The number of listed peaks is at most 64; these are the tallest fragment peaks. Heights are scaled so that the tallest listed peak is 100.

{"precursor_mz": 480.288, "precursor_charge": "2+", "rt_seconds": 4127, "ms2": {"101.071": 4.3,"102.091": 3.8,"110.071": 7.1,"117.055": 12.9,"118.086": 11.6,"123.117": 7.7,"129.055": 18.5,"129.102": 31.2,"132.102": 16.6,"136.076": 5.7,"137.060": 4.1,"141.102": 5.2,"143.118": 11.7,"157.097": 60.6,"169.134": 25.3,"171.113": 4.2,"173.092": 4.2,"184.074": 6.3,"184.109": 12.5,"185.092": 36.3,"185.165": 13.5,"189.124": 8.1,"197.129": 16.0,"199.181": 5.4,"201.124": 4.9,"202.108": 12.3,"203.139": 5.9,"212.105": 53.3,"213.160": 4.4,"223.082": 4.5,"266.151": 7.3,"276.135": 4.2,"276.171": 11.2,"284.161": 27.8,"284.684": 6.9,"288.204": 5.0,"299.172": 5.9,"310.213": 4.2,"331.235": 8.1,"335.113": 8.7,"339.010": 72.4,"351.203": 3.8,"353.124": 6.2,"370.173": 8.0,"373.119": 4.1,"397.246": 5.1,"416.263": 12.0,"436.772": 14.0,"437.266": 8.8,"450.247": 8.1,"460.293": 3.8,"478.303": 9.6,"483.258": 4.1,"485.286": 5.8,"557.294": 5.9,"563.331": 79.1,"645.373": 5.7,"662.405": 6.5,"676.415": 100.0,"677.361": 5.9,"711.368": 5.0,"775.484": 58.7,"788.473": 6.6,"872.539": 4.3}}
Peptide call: SPVLFQRL
Certainty: very strong
Chemical formula: C45H74N12O11
Monoisotopic mass: 958.5600 Da
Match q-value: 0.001
Source protein: GPI ethanolamine phosphate transferase 1 (PIGN, O95427)
Location: 703-710
Species: Homo sapiens
Precursor neutral mass: 958.561 Da
Labelled peaks:
  101.071 imm. Q
  132.102 y_1
  157.097 a_2
  169.134 internal-PV-CO
  185.092 b_2
  185.165 internal-VL-CO
  197.129 internal-PV
  213.160 internal-VL
  266.151 b_3-H2O
  276.135 internal-FQ
  284.161 b_3
  288.204 y_2
  310.213 internal-PVL
  397.246 b_4
  416.263 y_3
  436.772 y_7++
  563.331 y_4
  676.415 y_5
  775.484 y_6
  872.539 y_7
Apparently also in the isolation window: SPNAIFKAL, charge 2, m/z 480.78; its peaks: y_2 203.139, y_3 331.235, b_4 370.173, y_4 478.303, b_5 483.258

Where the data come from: This one is from Homo sapiens. Conditions of this sample: clinical group: metastatic ovarian cancer; extract: HLA class I immunopeptidome. Digestion protocol: none (no protease). Acquired on Orbitrap Eclipse with HCD.